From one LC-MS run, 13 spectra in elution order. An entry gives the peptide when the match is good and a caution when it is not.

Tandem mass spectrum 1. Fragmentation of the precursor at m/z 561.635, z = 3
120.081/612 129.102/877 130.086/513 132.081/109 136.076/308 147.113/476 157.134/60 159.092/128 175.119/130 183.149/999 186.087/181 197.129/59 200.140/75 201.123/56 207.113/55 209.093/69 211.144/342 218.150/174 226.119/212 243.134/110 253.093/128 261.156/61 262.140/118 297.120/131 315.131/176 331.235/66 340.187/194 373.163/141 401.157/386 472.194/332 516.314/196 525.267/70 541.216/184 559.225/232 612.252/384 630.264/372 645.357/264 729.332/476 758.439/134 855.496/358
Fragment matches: 147.113 [y1 +K]; 218.150 [y2 +A]; 331.235 [y3 +L]; 516.314 [y5 +GQ]; 645.357 [y6 +E]; 758.439 [y7 +I]; 855.496 [y8 +P]; 401.157 [b3 +(+43.01)-GYH]; 472.194 [b4 +A]; 559.225 [b5 +S]; 630.264 [b6 +A]; 729.332 [b7 +V]; 129.102 [y1-H2O]; 130.086 [y1-NH3]; 200.140 [y2-H2O]; 201.123 [y2-NH3]; 541.216 [b5-H2O]; 612.252 [b6-H2O]; 373.163 [a3]; 183.149 [int. PI-CO]; 186.087 [int. GQ]; 197.129 [int. VP]; 211.144 [int. PI]; 243.134 [int. IE]; 297.120 [int. EGQ-H2O]; 315.131 [int. EGQ]; 340.187 [int. PIE]; 525.267 [int. PIEGQ]; 136.076 [Y immonium]
First choice: (+43.01)-GYHASAVVPIEGQLAK (confidence 0.90)
From protein: Cold shock-like protein CspD (cspD, A0A191W382); Neutral mass: 1681.883 Da

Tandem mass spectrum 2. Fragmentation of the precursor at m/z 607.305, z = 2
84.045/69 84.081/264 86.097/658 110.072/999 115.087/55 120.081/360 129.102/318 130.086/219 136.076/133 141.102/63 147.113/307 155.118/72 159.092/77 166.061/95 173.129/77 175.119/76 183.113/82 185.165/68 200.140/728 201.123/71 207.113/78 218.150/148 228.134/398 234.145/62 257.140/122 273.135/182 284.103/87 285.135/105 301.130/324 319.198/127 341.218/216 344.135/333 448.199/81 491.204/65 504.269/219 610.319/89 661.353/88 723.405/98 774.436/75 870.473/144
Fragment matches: 147.113 [y1 +K]; 218.150 [y2 +A]; 319.198 [y3 +T]; 610.319 [y6 +SGF]; 723.405 [y7 +L]; 870.473 [y8 +F]; 504.269 [y9++ +H]; 344.135 [b2 +(+43.01)-YH]; 491.204 [b3 +F]; 129.102 [y1-H2O]; 130.086 [y1-NH3]; 200.140 [y2-H2O]; 201.123 [y2-NH3]; 257.140 [int. HF-CO]; 285.135 [int. HF]; 84.081 [K-NH3 immonium]; 86.097 [L/I immonium]; 110.072 [H immonium]; 120.081 [F immonium]; 136.076 [Y immonium]
First choice: (+43.01)-YHFLSGFTAK (confidence 0.90)
From protein: Phosphoenolpyruvate carboxykinase (ATP) (pckA, A0A191W0T9); Neutral mass: 1212.595 Da

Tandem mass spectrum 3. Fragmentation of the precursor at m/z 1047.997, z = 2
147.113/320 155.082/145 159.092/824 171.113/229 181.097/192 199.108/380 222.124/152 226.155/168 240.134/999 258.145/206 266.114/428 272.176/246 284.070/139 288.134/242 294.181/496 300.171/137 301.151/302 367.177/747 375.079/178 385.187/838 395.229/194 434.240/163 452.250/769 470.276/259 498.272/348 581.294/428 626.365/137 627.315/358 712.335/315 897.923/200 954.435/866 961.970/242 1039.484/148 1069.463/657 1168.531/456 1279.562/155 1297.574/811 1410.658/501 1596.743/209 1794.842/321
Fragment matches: 147.113 [y1 +K]; 294.181 [y2 +F]; 395.229 [y3 +T]; 452.250 [y4 +G]; 581.294 [y5 +E]; 712.335 [y6 +M]; 954.435 [y9 +GGQ]; 1069.463 [y10 +D]; 1168.531 [y11 +V]; 1297.574 [y12 +E]; 1410.658 [y13 +I]; 1596.743 [y14 +W]; 1794.842 [y16 +PT]; 897.923 [y16++]; 961.970 [y17++ +K]; 301.151 [b2 +(+43.01)-EK]; 434.240 [y4-H2O]; 1279.562 [y12-H2O]; 1039.484 [precursor-NH3++]; 171.113 [int. PT-CO]; 181.097 [int. PT-H2O]; 199.108 [int. PT]; 226.155 [int. KP]; 272.176 [int. WI-CO]; 288.134 [int. TW]; 300.171 [int. WI]; 367.177 [int. PTW-H2O]; 385.187 [int. PTW]; 498.272 [int. PTWI]; 627.315 [int. PTWIE]; 159.092 [W immonium]
First choice: (+43.01)-EKPTWIEVDGGQMEGTFK (confidence 0.80)
Neutral mass: 2093.979 Da

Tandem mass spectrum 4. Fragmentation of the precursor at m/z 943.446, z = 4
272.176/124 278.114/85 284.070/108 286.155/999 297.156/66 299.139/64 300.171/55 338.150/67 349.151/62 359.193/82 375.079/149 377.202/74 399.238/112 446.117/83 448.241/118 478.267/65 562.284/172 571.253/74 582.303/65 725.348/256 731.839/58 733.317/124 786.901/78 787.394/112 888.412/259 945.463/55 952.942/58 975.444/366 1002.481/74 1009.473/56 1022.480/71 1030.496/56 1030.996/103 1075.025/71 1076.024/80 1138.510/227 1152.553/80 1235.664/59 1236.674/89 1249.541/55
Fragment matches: 377.202 [y3 +ETK]; 448.241 [y4 +A]; 562.284 [y5 +N]; 725.348 [y6 +Y]; 888.412 [y7 +Y]; 975.444 [y8 +S]; 1138.510 [y9 +Y]; 286.155 [b2 +VW]; 399.238 [b3 +I]; 1002.481 [b18++]; 1030.996 [b19++ +G]; 359.193 [y3-H2O]; 1249.541 [y10-NH3]; 582.303 [b5-H2O]; 1152.553 [b10-NH3]; 1022.480 [b19-NH3++]; 272.176 [int. WI-CO]; 278.114 [int. YN]; 300.171 [int. WI]; 349.151 [int. YNA]
First choice: VWISNPTWANHHGVFN(+0.98)AAGLETTQYSYYNAETK (confidence 0.40) or VWISNPTWAN(+0.98)HHGVFNAAGLETTQYSYYNAETK (confidence 0.30) or VWISN(+0.98)PTWANHHGVFNAAGLETTQYSYYNAETK (confidence 0.05)
The site of the modification is ambiguous.
Neutral mass: 3769.755 Da

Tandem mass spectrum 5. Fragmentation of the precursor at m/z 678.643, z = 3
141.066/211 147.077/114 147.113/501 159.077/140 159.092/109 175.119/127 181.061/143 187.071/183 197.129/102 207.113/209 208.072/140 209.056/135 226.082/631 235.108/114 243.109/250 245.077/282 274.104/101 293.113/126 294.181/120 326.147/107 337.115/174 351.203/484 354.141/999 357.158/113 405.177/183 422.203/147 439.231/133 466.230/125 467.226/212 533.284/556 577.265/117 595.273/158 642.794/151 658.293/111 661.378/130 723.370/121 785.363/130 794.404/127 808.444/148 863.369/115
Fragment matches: 175.119 [y1 +R]; 533.284 [y4 +PNF]; 661.378 [y5 +K]; 808.444 [y6 +F]; 187.071 [b2 +AD]; 274.104 [b3 +S]; 159.077 [a2]
First choice: ADSFAVDATYFFKPNFR, carrying a calcium ion in place of two protons (+37.947 Da) at an undetermined site (confidence 0.40)
Neutral mass: 2032.907 Da

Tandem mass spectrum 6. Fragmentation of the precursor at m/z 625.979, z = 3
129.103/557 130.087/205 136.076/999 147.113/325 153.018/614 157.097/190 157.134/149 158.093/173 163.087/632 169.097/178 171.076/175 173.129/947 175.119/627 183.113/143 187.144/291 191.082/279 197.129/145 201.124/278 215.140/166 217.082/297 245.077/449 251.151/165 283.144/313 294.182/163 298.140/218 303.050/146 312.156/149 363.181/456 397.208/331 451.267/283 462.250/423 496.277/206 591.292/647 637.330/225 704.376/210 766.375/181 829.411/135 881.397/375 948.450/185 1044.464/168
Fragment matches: 175.119 [y1 +R]; 363.181 [y3 +GM]; 462.250 [y4 +V]; 591.292 [y5 +E]; 704.376 [y6 +I]; 948.450 [y8 +DE]; 197.129 [b2 +VP]; 397.208 [b4 +AE]; 496.277 [b5 +V]; 829.411 [b8 +FQ(+0.98)G]; 158.093 [y1-NH3]; 298.140 [int. PAE]
First choice: VPAEVFQ(+0.98)GVDEIEVGMR (confidence 0.95)
Neutral mass: 1874.915 Da

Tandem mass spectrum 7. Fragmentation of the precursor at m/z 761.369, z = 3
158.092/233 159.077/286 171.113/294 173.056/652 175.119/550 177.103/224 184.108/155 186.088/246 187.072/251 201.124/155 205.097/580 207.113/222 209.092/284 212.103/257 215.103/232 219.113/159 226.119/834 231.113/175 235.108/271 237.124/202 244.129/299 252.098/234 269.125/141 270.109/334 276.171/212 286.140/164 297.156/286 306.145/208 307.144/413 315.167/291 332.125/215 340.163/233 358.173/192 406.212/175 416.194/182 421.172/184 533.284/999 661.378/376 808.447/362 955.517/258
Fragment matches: none
First choice: none found
Neutral mass: 2281.085 Da

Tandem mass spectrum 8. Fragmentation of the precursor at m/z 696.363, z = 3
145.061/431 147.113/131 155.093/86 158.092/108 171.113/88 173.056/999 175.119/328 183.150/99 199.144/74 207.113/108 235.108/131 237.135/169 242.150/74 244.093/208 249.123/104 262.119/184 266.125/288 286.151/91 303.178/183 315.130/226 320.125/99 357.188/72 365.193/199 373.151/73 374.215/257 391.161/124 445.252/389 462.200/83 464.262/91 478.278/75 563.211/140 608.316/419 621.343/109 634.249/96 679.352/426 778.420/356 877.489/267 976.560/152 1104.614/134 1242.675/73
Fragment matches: 175.119 [y1 +R]; 303.178 [y3 +GA]; 374.215 [y4 +A]; 445.252 [y5 +A]; 608.316 [y6 +Y]; 679.352 [y7 +A]; 778.420 [y8 +V]; 877.489 [y9 +V]; 976.560 [y10 +V]; 1104.614 [y11 +Q]; 621.343 [y12++ +H]; 173.056 [b1 +(+43.01)-E]; 320.125 [b2 +F]; 563.211 [b4 +NE]; 634.249 [b5 +A]; 158.092 [y1-NH3]; 286.151 [y3-NH3]; 357.188 [y4-NH3]; 145.061 [a1]; 171.113 [int. VA]; 199.144 [int. VV]; 207.113 [int. AY-CO]; 235.108 [int. AY]; 237.135 [int. VH]; 244.093 [int. NE]; 262.119 [int. FN]; 266.125 [int. HQ]; 315.130 [int. NEA]; 365.193 [int. VHQ]; 373.151 [int. FNE-H2O]; 391.161 [int. FNE]; 462.200 [int. FNEA]; 464.262 [int. VHQV]; 478.278 [int. LVHQ]
First choice: (+43.01)-EFNEALVHQVVVAYAAGAR (confidence 0.90)
From protein: Large ribosomal subunit protein uL4 (rplD, A0A191W6J6); Neutral mass: 2086.067 Da

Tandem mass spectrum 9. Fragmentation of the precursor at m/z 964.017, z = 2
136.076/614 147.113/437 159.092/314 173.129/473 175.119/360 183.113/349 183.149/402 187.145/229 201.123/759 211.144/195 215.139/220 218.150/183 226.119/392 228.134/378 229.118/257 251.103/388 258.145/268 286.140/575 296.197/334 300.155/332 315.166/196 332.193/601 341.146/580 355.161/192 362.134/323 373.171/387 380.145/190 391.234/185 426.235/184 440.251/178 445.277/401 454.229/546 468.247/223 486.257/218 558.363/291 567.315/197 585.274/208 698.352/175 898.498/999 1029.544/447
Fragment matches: 147.113 [y1 +K]; 218.150 [y2 +A]; 332.193 [y3 +N]; 445.277 [y4 +I]; 558.363 [y5 +L]; 201.123 [b2 +LS]; 486.257 [b5 +LGD]; 898.498 [b9]; 315.166 [y3-NH3]; 183.113 [b2-H2O]; 296.197 [b3-H2O]; 468.247 [b5-H2O]; 173.129 [a2]; 226.119 [int. PQ]; 228.134 [int. IN]; 229.118 [int. DL]; 258.145 [int. SLG]; 286.140 [int. LGD]; 300.155 [int. LDA]; 341.146 [int. PQD]; 373.171 [int. SLGD]; 454.229 [int. PQDL]; 567.315 [int. PQDLI]
First choice: LSLGDLDAIMPQDLINAK (confidence 0.99)
From protein: DNA-directed RNA polymerase subunit beta (rpoB, A0A1Q1L9C9); Neutral mass: 1926.019 Da

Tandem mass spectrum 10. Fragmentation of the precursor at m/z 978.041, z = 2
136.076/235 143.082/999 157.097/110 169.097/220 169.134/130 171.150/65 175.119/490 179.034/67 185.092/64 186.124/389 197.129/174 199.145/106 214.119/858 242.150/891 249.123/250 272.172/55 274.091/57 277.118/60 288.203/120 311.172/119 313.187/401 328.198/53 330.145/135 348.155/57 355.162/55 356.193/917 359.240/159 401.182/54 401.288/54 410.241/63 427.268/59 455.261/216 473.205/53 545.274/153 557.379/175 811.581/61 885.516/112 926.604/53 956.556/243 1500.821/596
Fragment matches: 175.119 [y1 +R]; 288.203 [y2 +I]; 359.240 [y3 +A]; 557.379 [y5 +VV]; 885.516 [y8 +VND]; 956.556 [y9 +A]; 1500.821 [y14]; 143.082 [b1 +(+43.01)-V]; 242.150 [b2 +V]; 356.193 [b3 +N]; 455.261 [b4 +V]; 328.198 [a3]; 427.268 [a4]; 157.097 [int. PS-CO]; 169.134 [int. VP-CO]; 171.150 [int. VV-CO]; 185.092 [int. PS]; 186.124 [int. VN-CO]; 197.129 [int. VP]; 199.145 [int. VV]; 214.119 [int. VN]; 311.172 [int. NVP]; 313.187 [int. VNV]; 410.241 [int. VNVP]; 545.274 [int. PSFNV]
First choice: (+43.01)-VVNVPSFNVAVNDVVAIR (confidence 0.90)
From protein: Small ribosomal subunit protein uS4 (rpsD, A0A191W6K0); Neutral mass: 1954.067 Da

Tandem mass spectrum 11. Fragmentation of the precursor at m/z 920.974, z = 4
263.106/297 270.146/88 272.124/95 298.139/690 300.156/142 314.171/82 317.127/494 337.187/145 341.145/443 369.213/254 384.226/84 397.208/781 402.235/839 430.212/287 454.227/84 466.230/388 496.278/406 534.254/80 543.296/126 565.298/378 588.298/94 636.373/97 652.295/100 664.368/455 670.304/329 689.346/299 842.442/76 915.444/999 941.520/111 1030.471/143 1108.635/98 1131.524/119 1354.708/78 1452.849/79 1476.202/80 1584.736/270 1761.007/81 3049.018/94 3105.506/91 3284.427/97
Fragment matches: 402.235 [y4]; 588.298 [y6 +GE]; 689.346 [y7 +T]; 915.444 [y9 +PE]; 1030.471 [y10 +D]; 1131.524 [y11 +T]; 1584.736 [y15]; 317.127 [b3 +GMQ]; 430.212 [b4 +L]; 543.296 [b5 +L]; 842.442 [b8 +LDA]; 941.520 [b9 +V]; 384.226 [y4-H2O]; 298.139 [int. PAE]; 300.156 [int. LDA]; 314.171 [int. VVD]; 337.187 [int. PAPA]; 341.145 [int. PQD]; 397.208 [int. PAEV]; 454.227 [int. PQDL]; 466.230 [int. PAPAE]; 496.278 [int. PAEVV]; 565.298 [int. PAPAEV]; 670.304 [int. PQDLTD]
First choice: GMQLLLDAVVDYLPAPAEVVPQDLTDPETGEPTGK picked at isotope +2 (confidence 0.90)
From protein: Elongation factor G (fusA, A0A191W5W9); Neutral mass: 3679.867 Da (M+2 peak)

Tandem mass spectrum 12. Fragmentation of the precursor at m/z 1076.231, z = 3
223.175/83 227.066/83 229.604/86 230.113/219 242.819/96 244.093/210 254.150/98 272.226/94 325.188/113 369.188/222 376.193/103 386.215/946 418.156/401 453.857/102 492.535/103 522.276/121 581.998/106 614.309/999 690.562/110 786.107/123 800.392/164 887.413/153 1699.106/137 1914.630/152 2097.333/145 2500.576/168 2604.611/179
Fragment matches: 386.215 [y4]; 614.309 [y6 +PM]; 800.392 [y7 +W]; 887.413 [y8 +S]; 418.156 [b4]; 369.188 [y4-NH3]; 244.093 [int. QD]; 254.150 [int. PVG]; 325.188 [int. APVG]
First choice: SSQDISVFAPVGSALLGLAVGQQLSWPMPGGR picked at isotope +1 (confidence 0.55)
Neutral mass: 3225.671 Da (M+1 peak)

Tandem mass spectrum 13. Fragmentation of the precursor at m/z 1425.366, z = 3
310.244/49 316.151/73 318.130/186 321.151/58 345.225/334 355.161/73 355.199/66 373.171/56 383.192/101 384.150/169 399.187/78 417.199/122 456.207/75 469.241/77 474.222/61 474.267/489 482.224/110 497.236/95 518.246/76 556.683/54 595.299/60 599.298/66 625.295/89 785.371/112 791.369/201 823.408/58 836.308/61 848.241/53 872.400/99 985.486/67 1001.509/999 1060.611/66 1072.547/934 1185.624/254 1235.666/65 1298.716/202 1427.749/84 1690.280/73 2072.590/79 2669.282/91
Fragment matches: 345.225 [y3 +GLR]; 474.267 [y4 +E]; 791.369 [y7 +AMD]; 1001.509 [y9 +PI]; 1072.547 [y10 +A]; 1185.624 [y11 +I]; 1298.716 [y12 +L]; 1427.749 [y13 +E]; 318.130 [b3 +TTD]; 417.199 [b4 +V]; 518.246 [b5 +T]; 399.187 [b4-H2O]; 785.371 [b8-H2O]; 872.400 [b9-H2O]; 985.486 [b10-H2O]; 316.151 [int. TDV]; 373.171 [int. DVTG]; 383.192 [int. PEGV]
First choice: TTDVTGDISLPEGVEM(+15.99)VMPGDN(+0.98)IQMVVELIAPIAMDEGLR picked at isotope +1 (confidence 0.30) or TTDVTGDISLPEGVEMVMPGDNIQM(+15.99)VVELIAPIAMDEGLR picked at isotope +2 (confidence 0.25) or TTDVTGDISLPEGVEMVM(+15.99)PGDNIQMVVELIAPIAMDEGLR picked at isotope +2 (confidence 0.15) or TTDVTGDISLPEGVEM(+15.99)VMPGDNIQMVVELIAPIAMDEGLR picked at isotope +2 (confidence 0.15)
Neutral mass: 4273.076 Da (M+1 peak)

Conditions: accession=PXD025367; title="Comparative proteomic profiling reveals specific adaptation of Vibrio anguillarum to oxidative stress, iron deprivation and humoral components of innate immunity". The sample originates from Vibrio anguillarum. The proteins were cleaved with trypsin. Spectra were recorded on Q Exactive using HCD fragmentation.